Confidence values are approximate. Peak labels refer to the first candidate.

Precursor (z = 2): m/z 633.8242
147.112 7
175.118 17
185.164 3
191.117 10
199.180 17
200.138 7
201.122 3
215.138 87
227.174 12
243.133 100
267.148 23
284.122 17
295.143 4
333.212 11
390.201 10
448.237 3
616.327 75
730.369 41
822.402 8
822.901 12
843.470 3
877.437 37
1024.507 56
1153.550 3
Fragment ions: 147.112 -> y1, 333.212 -> y3, 448.237 -> y4, 616.327 -> y6, 730.369 -> y7, 877.437 -> y8, 1024.507 -> y9, 1153.550 -> y10, 243.133 -> b2, 390.201 -> b3, 215.138 -> a2, 267.148 -> int. FF-CO, 284.122 -> int. PAN(deam), 295.143 -> int. FF
Best candidate: LEFFNPAN(deam)SVK
Assignment confidence: almost certain, 99%
Modified residues: deamidation on N8; Chemical formula: C59H87N13O18; Precursor error: +3.7 ppm; Cleavages seen: 8 of 10; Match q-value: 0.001; Residues the ladder does not order: P6-A7, S9-V10

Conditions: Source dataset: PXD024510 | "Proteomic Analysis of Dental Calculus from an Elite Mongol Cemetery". Experimental condition: organism: Homo sapiens; material: dental calculus (archaeological); extract: SP3 protein extraction, trypsin digest. Protease used: trypsin. The data come from Q Exactive.